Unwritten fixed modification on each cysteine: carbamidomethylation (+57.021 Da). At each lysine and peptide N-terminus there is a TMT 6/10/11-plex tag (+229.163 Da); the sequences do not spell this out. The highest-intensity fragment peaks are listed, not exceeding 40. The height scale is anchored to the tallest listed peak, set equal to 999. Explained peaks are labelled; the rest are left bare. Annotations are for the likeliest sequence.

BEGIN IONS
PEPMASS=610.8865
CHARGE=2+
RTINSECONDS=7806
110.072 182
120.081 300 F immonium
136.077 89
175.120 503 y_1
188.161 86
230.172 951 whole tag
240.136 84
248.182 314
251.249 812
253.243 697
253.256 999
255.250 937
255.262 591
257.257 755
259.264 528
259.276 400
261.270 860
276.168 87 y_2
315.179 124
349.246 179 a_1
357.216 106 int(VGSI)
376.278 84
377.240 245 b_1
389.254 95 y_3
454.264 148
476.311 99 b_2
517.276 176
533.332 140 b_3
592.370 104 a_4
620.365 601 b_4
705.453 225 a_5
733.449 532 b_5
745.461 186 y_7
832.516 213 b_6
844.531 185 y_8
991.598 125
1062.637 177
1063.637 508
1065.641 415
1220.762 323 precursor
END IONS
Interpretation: FVGSIVLTR
Posterior probability: 99%
Alternatives: none in contention
Mods: only the fixed ones
Formula: C54[13C]4H98N13[15N]O14
Calculated mass: 1219.7491 Da
Mass error: +7.6 ppm
Bond coverage: 8 of 8
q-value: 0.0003
Neutral mass: 1219.758 Da
Residues the ladder does not order: none

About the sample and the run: The sample was sourced from Mytilus galloprovincialis. The sample: material: oocytes; multiplexed conditions: seawater control, DMSO 1.5 M, ethylene glycol 1.5 M, each cryoprotectant with flash freezing or monitored slow freezing; fraction: 8. Cleaved with trypsin. Recorded on LTQ Orbitrap Elite.